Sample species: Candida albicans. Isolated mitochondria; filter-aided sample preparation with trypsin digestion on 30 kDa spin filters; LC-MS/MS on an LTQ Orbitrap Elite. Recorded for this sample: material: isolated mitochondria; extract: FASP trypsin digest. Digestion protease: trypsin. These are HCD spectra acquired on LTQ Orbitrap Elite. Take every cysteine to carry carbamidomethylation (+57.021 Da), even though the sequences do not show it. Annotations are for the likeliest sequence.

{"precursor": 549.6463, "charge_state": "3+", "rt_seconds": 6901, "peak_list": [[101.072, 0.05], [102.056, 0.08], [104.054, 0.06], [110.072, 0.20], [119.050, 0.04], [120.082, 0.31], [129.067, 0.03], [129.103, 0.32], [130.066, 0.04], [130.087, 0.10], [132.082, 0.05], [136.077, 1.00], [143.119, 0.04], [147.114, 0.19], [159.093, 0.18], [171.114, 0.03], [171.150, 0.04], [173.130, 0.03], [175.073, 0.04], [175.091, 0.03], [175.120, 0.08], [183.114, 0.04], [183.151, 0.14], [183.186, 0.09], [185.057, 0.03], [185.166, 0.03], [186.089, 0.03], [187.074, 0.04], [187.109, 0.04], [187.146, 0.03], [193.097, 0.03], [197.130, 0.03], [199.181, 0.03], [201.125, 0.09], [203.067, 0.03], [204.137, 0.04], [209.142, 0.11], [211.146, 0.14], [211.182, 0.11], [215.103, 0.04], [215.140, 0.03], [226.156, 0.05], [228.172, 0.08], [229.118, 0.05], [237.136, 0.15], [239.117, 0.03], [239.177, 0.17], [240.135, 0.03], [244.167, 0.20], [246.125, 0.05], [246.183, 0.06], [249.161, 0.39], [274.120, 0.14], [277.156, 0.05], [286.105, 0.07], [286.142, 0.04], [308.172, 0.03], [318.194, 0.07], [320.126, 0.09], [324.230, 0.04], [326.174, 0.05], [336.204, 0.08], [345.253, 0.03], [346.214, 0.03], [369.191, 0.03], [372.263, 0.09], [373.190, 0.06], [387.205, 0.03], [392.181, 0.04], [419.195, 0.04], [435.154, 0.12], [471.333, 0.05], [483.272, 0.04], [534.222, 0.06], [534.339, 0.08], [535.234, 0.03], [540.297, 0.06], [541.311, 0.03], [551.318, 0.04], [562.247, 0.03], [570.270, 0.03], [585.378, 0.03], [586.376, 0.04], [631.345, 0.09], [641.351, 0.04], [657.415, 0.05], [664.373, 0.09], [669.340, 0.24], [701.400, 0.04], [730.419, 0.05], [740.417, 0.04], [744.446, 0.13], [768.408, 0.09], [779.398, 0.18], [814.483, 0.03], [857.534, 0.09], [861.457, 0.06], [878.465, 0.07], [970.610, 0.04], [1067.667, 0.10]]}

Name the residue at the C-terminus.
The residue is lysine (K).

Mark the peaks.
129.10,y1-18
130.09,y1-17
136.08,immonium Y
147.11,y1
159.09,immonium W
226.16,y2-18
244.17,y2
249.16,a2
277.16,b2
286.14,int STP
324.23,int PLL
372.26,y3
373.19,int SWV
387.21,int LSW
392.18,b3
471.33,y4
534.34,y9^2
562.25,b5-18
657.42,y5
744.45,y6
857.53,y7
970.61,y8
1067.67,y9

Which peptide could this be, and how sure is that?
{"YIDSTPLLSWVKPK": "99%"}
Probable second peptide in the scan: HVVFGEVVDGFDVVK, charge 3, m/z 549.29; its peaks: b2 237.14, y2 246.18, b3 336.20, y3 345.25, b4 483.27, b5 540.30, y6 664.37, b6 669.34, b7 768.41, y7 779.40, y8 878.47